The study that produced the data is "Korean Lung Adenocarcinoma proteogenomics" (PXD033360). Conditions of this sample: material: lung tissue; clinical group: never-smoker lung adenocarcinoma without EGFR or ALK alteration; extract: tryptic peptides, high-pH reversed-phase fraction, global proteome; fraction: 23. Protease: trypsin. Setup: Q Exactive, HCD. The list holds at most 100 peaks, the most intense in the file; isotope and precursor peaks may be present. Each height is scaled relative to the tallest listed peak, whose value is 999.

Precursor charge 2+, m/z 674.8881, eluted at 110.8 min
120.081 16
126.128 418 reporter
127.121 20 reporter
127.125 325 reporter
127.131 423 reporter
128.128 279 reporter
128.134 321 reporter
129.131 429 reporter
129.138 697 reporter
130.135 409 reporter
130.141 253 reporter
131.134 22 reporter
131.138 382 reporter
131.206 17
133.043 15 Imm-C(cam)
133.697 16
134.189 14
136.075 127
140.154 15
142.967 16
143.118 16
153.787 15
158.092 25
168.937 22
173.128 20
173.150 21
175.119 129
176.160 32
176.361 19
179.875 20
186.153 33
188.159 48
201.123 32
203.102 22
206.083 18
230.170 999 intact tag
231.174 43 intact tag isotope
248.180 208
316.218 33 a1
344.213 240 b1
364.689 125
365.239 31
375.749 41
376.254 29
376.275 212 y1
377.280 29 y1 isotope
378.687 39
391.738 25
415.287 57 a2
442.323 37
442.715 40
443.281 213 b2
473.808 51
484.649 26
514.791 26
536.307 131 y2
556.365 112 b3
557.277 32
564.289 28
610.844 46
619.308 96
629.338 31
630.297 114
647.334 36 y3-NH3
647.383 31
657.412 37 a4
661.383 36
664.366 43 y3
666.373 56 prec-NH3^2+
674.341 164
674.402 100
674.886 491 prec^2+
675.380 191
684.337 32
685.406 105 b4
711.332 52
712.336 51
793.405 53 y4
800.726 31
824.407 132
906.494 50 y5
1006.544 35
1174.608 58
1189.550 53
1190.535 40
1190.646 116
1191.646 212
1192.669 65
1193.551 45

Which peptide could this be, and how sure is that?
(tmt)-NVLEQC(cam)K(tmt)
Estimated confidence: 0.99

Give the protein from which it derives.
SH3 domain and tetratricopeptide repeat-containing protein 1 (SH3TC1, Q8TE82), residues 448 to 454.